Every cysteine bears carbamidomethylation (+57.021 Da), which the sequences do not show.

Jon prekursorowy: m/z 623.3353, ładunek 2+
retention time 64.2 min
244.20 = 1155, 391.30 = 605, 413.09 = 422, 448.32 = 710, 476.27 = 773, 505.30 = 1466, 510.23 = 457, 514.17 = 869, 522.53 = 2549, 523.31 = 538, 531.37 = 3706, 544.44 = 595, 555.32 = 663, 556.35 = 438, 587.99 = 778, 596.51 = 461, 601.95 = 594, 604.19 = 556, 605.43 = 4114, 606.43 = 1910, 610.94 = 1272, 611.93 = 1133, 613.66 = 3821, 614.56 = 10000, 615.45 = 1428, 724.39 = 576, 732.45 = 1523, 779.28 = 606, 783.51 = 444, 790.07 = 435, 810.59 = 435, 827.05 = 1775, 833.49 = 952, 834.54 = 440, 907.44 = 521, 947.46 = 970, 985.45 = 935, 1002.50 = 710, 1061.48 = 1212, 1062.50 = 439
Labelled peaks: y2 +PK (244.20); y3 +F (391.30); y4 +G (448.32); y5 +G (505.30); y7 +NL (732.45); y8 +T (833.49); y9 +N (947.46); y10 +N (1061.48); y10²⁺ (531.37); y11²⁺ +L (587.99); b4 (413.09); b5 +T (514.17); b10 (1002.50); y10-H2O²⁺ (522.53); b7-NH3 (724.39); b10-NH3 (985.45); p-H2O²⁺ (614.56); y8+i (834.54); y10+i (1062.50)
Rank 1: ALNNTNLGGFPK
Match confidence: 99%
Formula: C55H88N16O17
Error: +3.8 ppm
Share of listed intensity explained: 57%
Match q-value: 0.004
Precursor neutral mass: 1244.656 Da
Termini: one end was not made by the enzyme

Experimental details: The sample was obtained from Magallana gigas. Experimental condition: material: gill mitochondria; extract: phosphoprotein-enriched mitochondrial proteins. The digest was prepared with trypsin. Fragmentation used: CID. Fragment tolerance: 0.5 m/z.